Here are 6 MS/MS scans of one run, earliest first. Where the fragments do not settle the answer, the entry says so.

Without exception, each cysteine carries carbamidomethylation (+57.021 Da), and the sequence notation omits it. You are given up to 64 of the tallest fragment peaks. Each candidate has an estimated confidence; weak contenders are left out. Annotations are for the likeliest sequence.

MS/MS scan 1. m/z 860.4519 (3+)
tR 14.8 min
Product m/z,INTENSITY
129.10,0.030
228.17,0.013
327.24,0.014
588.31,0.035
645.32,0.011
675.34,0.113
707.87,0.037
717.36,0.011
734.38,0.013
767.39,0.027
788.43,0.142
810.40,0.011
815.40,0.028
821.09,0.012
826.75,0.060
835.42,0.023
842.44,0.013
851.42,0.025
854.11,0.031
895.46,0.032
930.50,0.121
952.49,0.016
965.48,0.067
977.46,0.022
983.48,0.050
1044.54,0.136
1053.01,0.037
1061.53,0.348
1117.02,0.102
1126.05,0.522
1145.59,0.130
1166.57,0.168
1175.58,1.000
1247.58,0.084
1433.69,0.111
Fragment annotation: nothing assigned
Putative peptide: none found
Neutral mass: 2578.334 Da

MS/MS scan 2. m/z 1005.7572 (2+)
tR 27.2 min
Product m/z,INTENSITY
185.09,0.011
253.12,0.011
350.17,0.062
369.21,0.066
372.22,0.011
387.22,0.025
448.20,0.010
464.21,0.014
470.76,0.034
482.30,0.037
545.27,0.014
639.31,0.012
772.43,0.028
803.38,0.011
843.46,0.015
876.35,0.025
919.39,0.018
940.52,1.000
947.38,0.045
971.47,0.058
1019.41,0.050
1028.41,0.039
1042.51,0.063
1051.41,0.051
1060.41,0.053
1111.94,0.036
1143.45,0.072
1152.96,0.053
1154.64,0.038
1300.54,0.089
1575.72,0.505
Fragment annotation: nothing assigned
Putative peptide: unidentified
Neutral mass: 2009.500 Da

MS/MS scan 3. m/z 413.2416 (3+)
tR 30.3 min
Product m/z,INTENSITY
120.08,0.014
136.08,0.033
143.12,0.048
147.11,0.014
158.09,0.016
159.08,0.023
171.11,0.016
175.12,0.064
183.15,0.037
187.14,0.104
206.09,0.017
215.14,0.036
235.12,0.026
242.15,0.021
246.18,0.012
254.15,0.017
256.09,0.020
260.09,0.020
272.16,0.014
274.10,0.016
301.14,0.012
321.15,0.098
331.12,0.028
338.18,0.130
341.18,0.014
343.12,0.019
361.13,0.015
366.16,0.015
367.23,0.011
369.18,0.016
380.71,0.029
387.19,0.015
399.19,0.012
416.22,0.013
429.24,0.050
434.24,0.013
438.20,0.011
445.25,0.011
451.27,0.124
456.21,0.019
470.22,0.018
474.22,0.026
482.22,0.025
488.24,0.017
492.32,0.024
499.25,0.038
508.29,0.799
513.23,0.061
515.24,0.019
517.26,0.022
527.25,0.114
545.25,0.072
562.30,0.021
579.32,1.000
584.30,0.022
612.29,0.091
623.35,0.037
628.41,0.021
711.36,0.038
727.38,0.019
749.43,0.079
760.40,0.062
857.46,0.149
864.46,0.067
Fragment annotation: nothing assigned
Putative peptide: not identified
Neutral mass: 1236.703 Da

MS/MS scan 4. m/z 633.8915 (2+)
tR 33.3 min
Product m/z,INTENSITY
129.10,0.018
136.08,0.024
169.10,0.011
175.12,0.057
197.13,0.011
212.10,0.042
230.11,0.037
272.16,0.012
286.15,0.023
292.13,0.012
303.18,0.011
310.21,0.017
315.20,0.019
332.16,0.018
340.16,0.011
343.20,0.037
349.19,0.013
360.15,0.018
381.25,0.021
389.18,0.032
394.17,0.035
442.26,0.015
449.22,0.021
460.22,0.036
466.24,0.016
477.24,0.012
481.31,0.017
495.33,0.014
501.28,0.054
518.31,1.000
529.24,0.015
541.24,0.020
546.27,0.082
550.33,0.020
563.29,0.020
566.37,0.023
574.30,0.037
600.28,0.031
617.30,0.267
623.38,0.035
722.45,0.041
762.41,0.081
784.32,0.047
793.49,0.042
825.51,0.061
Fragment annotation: y9 = 825.51 | b3 = 230.11 | b4 = 343.20 | b5 = 442.26 | b3-H2O = 212.10 | a4 = 315.20
Putative peptide: ASALVGKPVIAGAL
Confidence: possible
Neutral mass: 1265.768 Da

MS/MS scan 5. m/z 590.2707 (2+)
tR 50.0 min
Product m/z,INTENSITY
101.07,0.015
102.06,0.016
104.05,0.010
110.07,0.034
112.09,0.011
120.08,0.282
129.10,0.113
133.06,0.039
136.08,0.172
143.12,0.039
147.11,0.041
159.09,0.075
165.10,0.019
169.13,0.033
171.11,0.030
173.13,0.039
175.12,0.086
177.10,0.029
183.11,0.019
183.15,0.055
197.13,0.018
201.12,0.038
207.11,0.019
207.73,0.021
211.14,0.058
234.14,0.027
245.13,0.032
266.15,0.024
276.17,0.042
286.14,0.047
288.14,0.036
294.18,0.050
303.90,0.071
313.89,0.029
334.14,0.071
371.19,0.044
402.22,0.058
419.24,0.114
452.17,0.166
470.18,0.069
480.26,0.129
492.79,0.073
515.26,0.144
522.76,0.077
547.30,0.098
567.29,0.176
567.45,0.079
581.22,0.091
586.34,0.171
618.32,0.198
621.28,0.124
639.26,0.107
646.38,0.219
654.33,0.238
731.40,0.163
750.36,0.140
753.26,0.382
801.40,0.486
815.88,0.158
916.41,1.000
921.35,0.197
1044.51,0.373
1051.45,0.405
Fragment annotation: nothing assigned
Putative peptide: no peptide assigned
Neutral mass: 1178.527 Da

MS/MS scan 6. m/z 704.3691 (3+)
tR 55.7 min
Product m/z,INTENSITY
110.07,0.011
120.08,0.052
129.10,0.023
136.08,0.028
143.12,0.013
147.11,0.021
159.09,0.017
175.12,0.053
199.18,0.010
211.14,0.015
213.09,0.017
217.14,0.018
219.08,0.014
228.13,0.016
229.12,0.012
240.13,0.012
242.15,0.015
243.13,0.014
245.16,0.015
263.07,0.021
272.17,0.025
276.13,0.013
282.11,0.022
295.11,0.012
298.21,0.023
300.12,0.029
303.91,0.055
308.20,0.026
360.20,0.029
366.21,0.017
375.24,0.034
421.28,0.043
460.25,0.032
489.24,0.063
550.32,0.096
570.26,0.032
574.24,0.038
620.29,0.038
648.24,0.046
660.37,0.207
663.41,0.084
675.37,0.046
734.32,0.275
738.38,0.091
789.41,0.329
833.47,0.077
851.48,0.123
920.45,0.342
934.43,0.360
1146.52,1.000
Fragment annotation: nothing assigned
Putative peptide: unidentified
Neutral mass: 2110.085 Da

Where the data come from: Taxonomy: Polytomella sp. SAG 198.80. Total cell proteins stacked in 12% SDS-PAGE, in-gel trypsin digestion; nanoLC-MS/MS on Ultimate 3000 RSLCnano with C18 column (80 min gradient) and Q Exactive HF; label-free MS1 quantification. Conditions of this sample: strain: SAG 198.80; material: cells; medium: HBP medium with butyrate (1 gC/L); time: exponential growth phase. Peptides were produced with trypsin as the protease. Run on Q Exactive HF.